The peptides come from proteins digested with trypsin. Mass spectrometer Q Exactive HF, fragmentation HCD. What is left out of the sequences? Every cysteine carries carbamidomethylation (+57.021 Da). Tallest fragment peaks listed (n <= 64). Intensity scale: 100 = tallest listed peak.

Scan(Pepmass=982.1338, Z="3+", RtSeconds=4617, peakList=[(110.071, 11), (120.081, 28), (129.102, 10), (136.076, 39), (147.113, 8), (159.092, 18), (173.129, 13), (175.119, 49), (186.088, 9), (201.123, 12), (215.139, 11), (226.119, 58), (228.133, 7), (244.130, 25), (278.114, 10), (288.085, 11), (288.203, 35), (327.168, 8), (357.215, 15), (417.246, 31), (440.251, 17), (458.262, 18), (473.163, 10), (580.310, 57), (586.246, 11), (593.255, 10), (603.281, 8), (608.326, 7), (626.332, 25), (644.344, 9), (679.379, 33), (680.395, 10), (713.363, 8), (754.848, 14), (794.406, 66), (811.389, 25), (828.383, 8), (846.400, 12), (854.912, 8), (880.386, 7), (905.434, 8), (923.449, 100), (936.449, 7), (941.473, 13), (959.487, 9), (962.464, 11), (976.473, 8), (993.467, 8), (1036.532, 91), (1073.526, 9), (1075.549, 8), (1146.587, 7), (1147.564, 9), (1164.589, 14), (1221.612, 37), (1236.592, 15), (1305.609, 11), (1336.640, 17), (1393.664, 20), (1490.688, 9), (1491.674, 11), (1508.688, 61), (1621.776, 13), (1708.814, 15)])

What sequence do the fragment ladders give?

Converting the precursor at m/z 982.1338 (3+) to neutral mass gives 2943.380 Da.

Here is the y series, read from the C-terminus and starting from water plus a proton (19.018):
y1 175.119: +156.101 = R
y2 288.203: +113.084 = L/I
y3 417.246: +129.043 = E
y4 580.310: +163.064 = Y
y5 679.379: +99.069 = V
y6 794.406: +115.027 = D
y7 923.449: +129.043 = E
y8 1036.532: +113.083 = L/I
y9 1164.589: +128.057 = Q
y10 1221.612: +57.023 = G
y11 1336.640: +115.028 = D
y12 1393.664: +57.024 = G
y13 1508.688: +115.024 = tentatively D
y14 1621.776: +113.088 = L/I
y15 1708.814: +87.038 = S
From the last y ion to the whole peptide (MH+): 1235.57 = an unassigned stretch

Take a proton (1.007) as the start and read the b series from the N-terminus:
b? 244.130: +243.123 = maybe D + K, or R + S; order not shown
b? 357.215: +113.085 = L/I
b? 458.262: +101.047 = T
b? 644.344: +186.082 = W
b? 846.400: +202.056 = maybe D + S; order not shown
b? 959.487: +113.087 = L/I
b? 1073.526: +114.039 = N
b? 1236.592: +163.066 = Y

Reading, N- to C-terminus: <243.123>LTW<202.056>LNYSL<115.024>GDGQLEDVYELR (unresolved stretches are given as masses). Mass does not tell L from I, so L stands for either.

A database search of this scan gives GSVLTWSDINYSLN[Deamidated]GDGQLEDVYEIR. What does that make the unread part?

GSV weighs 243.122, for the gap of 243.123.
SD weighs 202.059, for the gap of 202.056.
N[Deamidated] weighs 115.027, for the gap of 115.024.
Its calculated mass is 2943.377 Da, and the precursor gives 2943.380.

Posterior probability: 99%
Peaks accounted for: 175.119 (y1); 288.203 (y2); 417.246 (y3); 580.310 (y4); 679.379 (y5); 794.406 (y6); 923.449 (y7); 1036.532 (y8); 1164.589 (y9); 1221.612 (y10); 1336.640 (y11); 1393.664 (y12); 1508.688 (y13); 754.848 (y13++); 1621.776 (y14); 811.389 (y14++); 1708.814 (y15); 854.912 (y15++); 993.467 (y17++); 244.130 (b3); 357.215 (b4); 458.262 (b5); 644.344 (b6); 846.400 (b8); 959.487 (b9); 1073.526 (b10); 1236.592 (b11); 905.434 (y7-H2O); 1146.587 (y9-H2O); 1147.564 (y9-NH3); 1490.688 (y13-H2O); 1491.674 (y13-NH3); 226.119 (b3-H2O); 440.251 (b5-H2O); 626.332 (b6-H2O); 713.363 (b7-H2O); 828.383 (b8-H2O); 941.473 (b9-H2O); 1305.609 (b12-H2O); 173.129 (int. SL-CO); 186.088 (int. GQ); 201.123 (int. SL); 215.139 (int. LT); 228.133 (int. IN); 278.114 (int. NY); 288.085 (int. N[Deamidated]GD); 136.076 (imm. Y); 159.092 (imm. W)